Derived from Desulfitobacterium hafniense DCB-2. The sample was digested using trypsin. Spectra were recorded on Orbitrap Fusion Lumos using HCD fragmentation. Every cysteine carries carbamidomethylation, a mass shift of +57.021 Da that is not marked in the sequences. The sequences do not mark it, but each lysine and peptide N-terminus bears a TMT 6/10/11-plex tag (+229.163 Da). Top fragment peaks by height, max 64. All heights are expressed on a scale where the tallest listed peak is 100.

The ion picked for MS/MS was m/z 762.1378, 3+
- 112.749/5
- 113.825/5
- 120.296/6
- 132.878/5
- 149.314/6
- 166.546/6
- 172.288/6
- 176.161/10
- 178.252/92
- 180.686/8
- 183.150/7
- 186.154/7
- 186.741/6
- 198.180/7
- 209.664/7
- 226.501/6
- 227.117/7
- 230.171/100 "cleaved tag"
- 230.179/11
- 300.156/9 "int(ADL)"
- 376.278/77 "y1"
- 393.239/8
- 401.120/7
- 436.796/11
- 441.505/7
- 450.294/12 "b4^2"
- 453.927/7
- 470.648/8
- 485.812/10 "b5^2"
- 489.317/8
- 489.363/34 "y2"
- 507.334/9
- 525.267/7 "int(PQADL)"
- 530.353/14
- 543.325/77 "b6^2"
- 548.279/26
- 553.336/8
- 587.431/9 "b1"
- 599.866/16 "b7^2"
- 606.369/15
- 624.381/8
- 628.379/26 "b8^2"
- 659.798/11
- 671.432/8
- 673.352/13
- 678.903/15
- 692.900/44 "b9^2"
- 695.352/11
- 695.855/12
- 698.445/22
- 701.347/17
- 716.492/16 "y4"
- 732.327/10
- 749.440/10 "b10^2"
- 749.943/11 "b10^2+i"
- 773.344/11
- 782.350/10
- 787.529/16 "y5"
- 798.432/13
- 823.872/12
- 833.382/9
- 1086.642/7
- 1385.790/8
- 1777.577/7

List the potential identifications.
KSPQADLGELANLIK - 99%

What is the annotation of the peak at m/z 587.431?
The peak at m/z 587.431 belongs to b1, i.e. the first residue (K), charge 1+.

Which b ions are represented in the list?
b1, b4, b5, b6, b7, b8, b9 and b10.